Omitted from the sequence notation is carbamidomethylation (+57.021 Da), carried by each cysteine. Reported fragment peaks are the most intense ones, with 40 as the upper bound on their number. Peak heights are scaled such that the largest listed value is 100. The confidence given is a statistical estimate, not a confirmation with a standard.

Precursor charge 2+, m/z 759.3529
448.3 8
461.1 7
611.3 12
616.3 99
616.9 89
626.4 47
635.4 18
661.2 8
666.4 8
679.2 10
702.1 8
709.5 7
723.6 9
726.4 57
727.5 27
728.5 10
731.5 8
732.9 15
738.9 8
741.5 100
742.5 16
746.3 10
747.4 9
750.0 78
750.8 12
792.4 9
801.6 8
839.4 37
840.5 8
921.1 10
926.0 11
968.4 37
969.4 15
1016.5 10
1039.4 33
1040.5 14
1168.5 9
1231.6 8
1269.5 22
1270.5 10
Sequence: FTTEAEIDYTAEK (0.99)
PTMs: none; Elemental formula: C67H100N14O26; Mass error: -1.4 ppm; Matched intensity: 51%; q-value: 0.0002; Observed mass: 1516.691 Da
Explained peaks:
448.3 8 y_4
461.1 7 b_4-H2O
611.3 12 y_5
616.3 99 ?
616.9 89 ?
626.4 47 y_11-H2O++
635.4 18 y_11++
661.2 8 b_6-H2O
666.4 8 ?
679.2 10 b_6
702.1 8 ?
709.5 7 ?
723.6 9 ?
726.4 57 y_6
727.5 27 y_6 M+1
728.5 10 ?
731.5 8 ?
732.9 15 ?
738.9 8 ?
741.5 100 ?
742.5 16 ?
746.3 10 ?
747.4 9 ?
750.0 78 precursor-H2O++
750.8 12 ?
792.4 9 b_7
801.6 8 ?
839.4 37 y_7
840.5 8 y_7 M+1
921.1 10 ?
926.0 11 ?
968.4 37 y_8
969.4 15 y_8 M+1
1016.5 10 ?
1039.4 33 y_9
1040.5 14 y_9 M+1
1168.5 9 y_10
1231.6 8 ?
1269.5 22 y_11
1270.5 10 y_11 M+1

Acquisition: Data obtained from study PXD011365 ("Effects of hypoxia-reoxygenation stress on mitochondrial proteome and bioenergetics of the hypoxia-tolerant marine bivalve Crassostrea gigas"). Sample species: Magallana gigas. Recorded for this sample: material: gill mitochondria; extract: phosphoprotein-enriched mitochondrial proteins. The protease here was trypsin. MS2 resolution: low (0.5 m/z tolerance).